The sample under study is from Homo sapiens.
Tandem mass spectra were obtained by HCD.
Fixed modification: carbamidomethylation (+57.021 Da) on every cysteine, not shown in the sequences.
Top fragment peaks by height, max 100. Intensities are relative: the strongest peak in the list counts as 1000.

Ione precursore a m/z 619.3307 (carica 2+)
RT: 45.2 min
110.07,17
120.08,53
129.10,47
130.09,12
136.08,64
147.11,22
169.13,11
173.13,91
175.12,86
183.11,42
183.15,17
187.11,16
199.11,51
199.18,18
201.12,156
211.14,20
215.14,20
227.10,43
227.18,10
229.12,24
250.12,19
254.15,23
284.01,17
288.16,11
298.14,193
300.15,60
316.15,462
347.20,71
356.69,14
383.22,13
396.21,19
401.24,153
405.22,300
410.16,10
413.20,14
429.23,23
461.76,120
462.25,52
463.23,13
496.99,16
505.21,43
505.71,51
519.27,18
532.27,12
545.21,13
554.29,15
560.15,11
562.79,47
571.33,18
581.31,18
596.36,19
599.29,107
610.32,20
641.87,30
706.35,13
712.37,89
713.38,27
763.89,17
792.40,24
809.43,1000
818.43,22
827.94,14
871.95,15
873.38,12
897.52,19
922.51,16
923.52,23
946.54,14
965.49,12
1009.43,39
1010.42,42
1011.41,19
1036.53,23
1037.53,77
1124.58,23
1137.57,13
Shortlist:
1) LSDIPLHDATR, about even, 50%
2) LSDIPIHDATR, about even, 50%
Leucine and isoleucine cannot be told apart here.
Ion assignments for the first candidate: 110.07 [imm H], 173.13 [a2], 175.12 [y1], 183.11 [b2-H2O], 183.15 [int IP-CO], 201.12 [b2], 211.14 [int IP], 229.12 [int DI], 288.16 [a3], 298.14 [b3-H2O], 300.15 [y5²⁺], 316.15 [b3], 347.20 [y3], 356.69 [y6²⁺], 396.21 [y7-H2O²⁺], 401.24 [a4], 405.22 [y7²⁺], 413.20 [int SDIP], 429.23 [b4], 461.76 [y8²⁺], 463.23 [int PLHD], 519.27 [y9²⁺], 532.27 [b10²⁺], 562.79 [y10²⁺], 599.29 [y5], 610.32 [precursor-H2O²⁺], 712.37 [y6], 792.40 [y7-NH3], 809.43 [y7], 922.51 [y8], 1037.53 [y9], 1124.58 [y10]